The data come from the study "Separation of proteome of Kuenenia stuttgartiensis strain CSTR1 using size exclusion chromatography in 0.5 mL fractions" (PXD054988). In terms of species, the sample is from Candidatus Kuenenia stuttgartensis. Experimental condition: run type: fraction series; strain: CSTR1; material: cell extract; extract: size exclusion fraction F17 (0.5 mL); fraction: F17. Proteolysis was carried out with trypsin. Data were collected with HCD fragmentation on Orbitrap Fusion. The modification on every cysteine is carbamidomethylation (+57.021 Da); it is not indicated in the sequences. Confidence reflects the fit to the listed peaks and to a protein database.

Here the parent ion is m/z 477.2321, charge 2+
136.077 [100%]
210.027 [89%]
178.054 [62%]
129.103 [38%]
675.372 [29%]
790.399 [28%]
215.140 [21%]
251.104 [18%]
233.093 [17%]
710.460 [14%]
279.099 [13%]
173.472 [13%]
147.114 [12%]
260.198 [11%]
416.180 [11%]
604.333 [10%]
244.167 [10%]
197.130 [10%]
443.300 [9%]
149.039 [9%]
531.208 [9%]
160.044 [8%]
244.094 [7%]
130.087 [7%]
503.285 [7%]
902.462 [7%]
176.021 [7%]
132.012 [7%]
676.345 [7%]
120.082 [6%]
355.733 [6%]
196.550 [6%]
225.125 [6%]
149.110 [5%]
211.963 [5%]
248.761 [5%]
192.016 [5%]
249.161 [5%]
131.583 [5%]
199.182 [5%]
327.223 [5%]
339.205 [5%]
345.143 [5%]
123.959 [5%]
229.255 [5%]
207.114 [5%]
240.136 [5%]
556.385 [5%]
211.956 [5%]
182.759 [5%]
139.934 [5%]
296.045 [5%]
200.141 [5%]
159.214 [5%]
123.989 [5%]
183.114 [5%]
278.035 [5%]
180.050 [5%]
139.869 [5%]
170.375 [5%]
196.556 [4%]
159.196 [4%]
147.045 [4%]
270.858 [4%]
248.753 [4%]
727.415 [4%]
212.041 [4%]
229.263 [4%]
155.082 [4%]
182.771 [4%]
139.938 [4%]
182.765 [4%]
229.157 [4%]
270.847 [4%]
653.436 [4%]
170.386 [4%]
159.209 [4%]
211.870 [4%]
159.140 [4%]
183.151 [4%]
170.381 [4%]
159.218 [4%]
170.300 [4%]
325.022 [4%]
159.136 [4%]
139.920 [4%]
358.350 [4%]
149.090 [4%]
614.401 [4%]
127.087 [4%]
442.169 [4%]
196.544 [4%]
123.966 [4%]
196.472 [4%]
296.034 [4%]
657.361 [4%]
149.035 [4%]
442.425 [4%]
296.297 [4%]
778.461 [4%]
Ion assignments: 147.114 is y1, 260.198 is y2, 503.285 is y4, 604.333 is y5, 675.372 is y6, 790.399 is y7, 279.099 is b2, 129.103 is y1-H2O, 130.087 is y1-NH3, 657.361 is y6-H2O, 251.104 is a2, 345.143 is TNE internal, 416.180 is ATNE internal, 136.077 is immonium Y
Assignment: YDATNEIK, 0.99
Modifications: none
Elemental formula: C41H64N10O16
Calculated monoisotopic mass: 952.4502 Da
Matched intensity: 32%
Cleavages seen: 6 of 7
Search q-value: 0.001
Species: Kuenenia stuttgartiensis
Neutral mass: 952.450 Da